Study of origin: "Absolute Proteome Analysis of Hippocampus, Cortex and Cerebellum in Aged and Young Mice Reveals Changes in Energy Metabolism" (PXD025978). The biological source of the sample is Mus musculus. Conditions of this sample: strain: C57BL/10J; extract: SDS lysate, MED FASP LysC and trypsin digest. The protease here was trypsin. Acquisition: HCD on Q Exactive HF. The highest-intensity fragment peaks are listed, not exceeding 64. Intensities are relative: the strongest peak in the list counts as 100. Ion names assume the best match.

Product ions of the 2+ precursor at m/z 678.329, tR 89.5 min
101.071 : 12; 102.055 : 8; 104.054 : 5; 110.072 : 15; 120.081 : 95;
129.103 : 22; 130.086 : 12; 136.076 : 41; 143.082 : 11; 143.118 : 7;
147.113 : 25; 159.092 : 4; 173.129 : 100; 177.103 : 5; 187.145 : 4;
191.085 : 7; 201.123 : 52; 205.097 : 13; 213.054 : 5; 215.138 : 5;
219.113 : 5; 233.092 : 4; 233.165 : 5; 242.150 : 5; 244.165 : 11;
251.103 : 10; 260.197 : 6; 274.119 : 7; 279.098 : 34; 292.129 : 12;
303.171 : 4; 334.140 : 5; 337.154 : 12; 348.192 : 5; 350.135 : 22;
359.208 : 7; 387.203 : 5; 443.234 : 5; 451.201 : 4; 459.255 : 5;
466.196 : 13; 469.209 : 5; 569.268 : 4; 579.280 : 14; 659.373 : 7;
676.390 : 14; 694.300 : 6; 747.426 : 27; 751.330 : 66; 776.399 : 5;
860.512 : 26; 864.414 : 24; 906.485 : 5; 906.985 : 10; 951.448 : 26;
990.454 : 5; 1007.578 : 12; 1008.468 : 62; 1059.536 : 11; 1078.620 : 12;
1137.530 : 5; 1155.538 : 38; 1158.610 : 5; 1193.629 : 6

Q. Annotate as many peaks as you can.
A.
E immonium: 102.055
F immonium: 120.081
y1-18: 129.103
y1-17: 130.086
y1: 147.113
a2: 173.129
int. FG-28: 177.103
b2: 201.123
int. FG: 205.097
y2-17: 233.092
int. FGS-18: 274.119
int. FGS: 292.129
y3: 337.154
b3: 348.192
b4-18: 387.203
y4: 466.196
y11-18^2: 569.268
y5: 579.280
y7: 751.330
y8: 864.414
y9: 951.448
y10-18: 990.454
y10: 1008.468
y11-18: 1137.530
y11: 1155.538

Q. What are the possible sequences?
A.
  SLFGSIGDIESCK (99%)
Probable co-eluting peptide: YDAFLASESLIK [z=2] - y2 260.197, b2 279.098, b3 350.135, y6 676.390, y7 747.426, y8 860.512, y9 1007.578, y10 1078.620